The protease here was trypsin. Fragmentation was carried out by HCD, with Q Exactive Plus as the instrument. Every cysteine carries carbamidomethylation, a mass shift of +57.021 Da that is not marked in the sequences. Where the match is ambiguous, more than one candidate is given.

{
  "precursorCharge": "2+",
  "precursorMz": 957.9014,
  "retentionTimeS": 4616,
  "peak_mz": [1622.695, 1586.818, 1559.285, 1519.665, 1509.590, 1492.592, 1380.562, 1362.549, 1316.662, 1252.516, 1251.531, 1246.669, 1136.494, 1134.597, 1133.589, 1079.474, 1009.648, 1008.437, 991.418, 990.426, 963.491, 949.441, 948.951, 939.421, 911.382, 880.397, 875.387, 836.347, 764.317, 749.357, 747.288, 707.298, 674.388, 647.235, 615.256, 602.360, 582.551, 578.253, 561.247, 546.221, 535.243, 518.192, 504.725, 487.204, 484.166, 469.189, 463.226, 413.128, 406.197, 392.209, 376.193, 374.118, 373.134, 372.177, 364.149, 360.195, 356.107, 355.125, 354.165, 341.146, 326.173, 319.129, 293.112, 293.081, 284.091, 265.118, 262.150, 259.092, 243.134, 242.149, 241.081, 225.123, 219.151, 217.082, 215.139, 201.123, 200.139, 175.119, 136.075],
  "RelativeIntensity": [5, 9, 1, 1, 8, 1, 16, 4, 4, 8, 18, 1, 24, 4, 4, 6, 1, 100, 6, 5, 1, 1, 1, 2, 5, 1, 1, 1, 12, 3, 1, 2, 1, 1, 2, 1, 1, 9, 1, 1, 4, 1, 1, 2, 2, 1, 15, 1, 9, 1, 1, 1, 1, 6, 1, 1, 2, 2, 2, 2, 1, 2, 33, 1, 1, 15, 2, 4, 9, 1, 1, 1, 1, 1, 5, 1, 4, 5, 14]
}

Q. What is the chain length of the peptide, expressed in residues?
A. The peptide is 17 residues long.

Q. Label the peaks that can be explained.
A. 175.119 is y1; 262.150 is y2; 376.193 is y3; 463.226 is y4; 578.253 is y5; 707.298 is y6; 764.317 is y7; 911.382 is y8; 1008.437 is y9; 504.725 is y9 2+; 1079.474 is y10; 1136.494 is y11; 1251.531 is y12; 1380.562 is y13; 1622.695 is y15; 293.112 is b2; 406.197 is b3; 535.243 is b4; 747.288 is y7-NH3; 990.426 is y9-H2O; 991.418 is y9-NH3; 1362.549 is y13-H2O; 1492.592 is y14-NH3; 265.118 is a2; 215.139 is internal-EL-CO; 225.123 is internal-EL-H2O; 241.081 is internal-EE-H2O; 243.134 is internal-EL; 259.092 is internal-EE; 341.146 is internal-DGAP; 354.165 is internal-ELE-H2O; 356.107 is internal-EED-H2O; 372.177 is internal-ELE; 373.134 is internal-EDGA; 374.118 is internal-EED; 487.204 is internal-LEED; 546.221 is internal-PFGED; 136.075 is Imm-Y

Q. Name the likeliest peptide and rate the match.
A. YELEEDGAPFGEDSNSR
How sure: 0.99

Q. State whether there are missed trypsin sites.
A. It has none.

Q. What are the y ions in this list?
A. y1, y2, y3, y4, y5, y6, y7, y8, y9, y10, y11, y12, y13 and y15.

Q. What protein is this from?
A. Nardilysin (Nrdc, Q8BHG1), residues 1104 to 1120.